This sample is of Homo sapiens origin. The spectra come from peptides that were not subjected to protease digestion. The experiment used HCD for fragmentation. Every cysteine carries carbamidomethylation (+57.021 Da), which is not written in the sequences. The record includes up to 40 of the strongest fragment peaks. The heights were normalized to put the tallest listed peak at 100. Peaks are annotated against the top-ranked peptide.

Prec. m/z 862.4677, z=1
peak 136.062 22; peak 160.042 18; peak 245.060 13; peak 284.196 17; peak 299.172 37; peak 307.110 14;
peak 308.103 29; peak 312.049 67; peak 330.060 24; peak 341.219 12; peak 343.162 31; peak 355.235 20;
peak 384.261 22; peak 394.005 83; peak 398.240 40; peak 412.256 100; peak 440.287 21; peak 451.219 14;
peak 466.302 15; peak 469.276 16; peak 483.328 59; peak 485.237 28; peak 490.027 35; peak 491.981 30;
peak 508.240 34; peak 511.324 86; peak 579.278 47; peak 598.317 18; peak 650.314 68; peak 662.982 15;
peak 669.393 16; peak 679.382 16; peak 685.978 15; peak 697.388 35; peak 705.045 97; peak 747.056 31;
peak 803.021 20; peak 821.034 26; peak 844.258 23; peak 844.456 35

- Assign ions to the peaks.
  [(451.219, "y4"), (508.240, "y5"), (579.278, "y6"), (650.314, "y7"), (284.196, "b3"), (355.235, "b4"), (412.256, "b5"), (511.324, "b6"), (697.388, "b8"), (679.382, "b8-H2O"), (384.261, "a5"), (483.328, "a6"), (669.393, "a8"), (844.456, "prec-H2O"), (299.172, "internal VAAG"), (343.162, "internal GVGE")]

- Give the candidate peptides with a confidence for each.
  IVAAGVGEF
Estimated confidence: 0.99

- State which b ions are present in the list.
  b3, b4, b5, b6 and b8.

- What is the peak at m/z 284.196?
  The peak at m/z 284.196 is assigned to b3, which represents the first 3 residues (IVA), charge 1+.

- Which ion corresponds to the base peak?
  The ion observed at m/z 412.256 is b5. It represents the first 5 residues (IVAAG), charge 1+.

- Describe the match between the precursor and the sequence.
  Error +0.9 ppm vs. calculated m/z 862.4669.